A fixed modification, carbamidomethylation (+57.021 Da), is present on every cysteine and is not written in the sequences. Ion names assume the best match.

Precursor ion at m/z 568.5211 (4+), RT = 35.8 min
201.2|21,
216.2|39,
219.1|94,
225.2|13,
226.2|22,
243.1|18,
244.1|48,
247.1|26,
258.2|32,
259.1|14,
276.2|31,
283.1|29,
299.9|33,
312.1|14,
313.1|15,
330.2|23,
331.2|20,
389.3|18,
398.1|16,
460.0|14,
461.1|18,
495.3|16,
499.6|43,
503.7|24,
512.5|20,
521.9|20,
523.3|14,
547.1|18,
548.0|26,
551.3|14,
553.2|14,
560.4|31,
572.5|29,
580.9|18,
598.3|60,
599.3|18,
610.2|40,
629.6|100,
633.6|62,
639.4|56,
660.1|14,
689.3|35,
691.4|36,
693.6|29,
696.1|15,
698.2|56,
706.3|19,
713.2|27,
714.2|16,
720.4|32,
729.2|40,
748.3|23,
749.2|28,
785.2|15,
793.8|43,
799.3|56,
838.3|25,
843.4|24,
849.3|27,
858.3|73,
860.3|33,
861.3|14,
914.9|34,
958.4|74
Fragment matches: 330.2 y3-NH3 | 461.1 y4 | 572.5 y14+++ or y9-NH3++ | 580.9 y9++ | 598.3 y5 | 599.3 y5 M+1 | 610.2 y15+++ | 629.6 y10++ | 693.6 y11++ | 706.3 b12++ | 713.2 y6 | 714.2 y6 M+1 | 729.2 y12++ | 793.8 y13++ | 843.4 y7-NH3 | 858.3 y14++ | 860.3 y7 | 861.3 y7 M+1 | 914.9 y15++ | 958.4 y16++
Peptide candidates:
- LGWSLEEAKPYHFDHNGDR | 99%
Modified residues: none
Theoretical neutral mass: 2270.0505 Da
Cleavages seen: 12 of 18
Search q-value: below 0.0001
Protein match: Sulfite reductase [NADPH] hemoprotein beta-component (cysI, O32213)
Location: 327-345
Species: Bacillus subtilis
Precursor neutral mass: 2270.055 Da
Order taken from the database: L1-W3, Y11-H12, N16-R19

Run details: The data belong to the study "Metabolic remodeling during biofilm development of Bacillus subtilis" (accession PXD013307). Sample from Bacillus subtilis subsp. subtilis NCIB 3610 = ATCC 6051 = DSM 10. Sample conditions: strain: NCIB 3610; material: pellicle biofilm cells; time: 32 h. The digesting enzyme was trypsin. For these spectra the fragmentation method was HCD. Expect fragment mass errors of up to 0.5 m/z.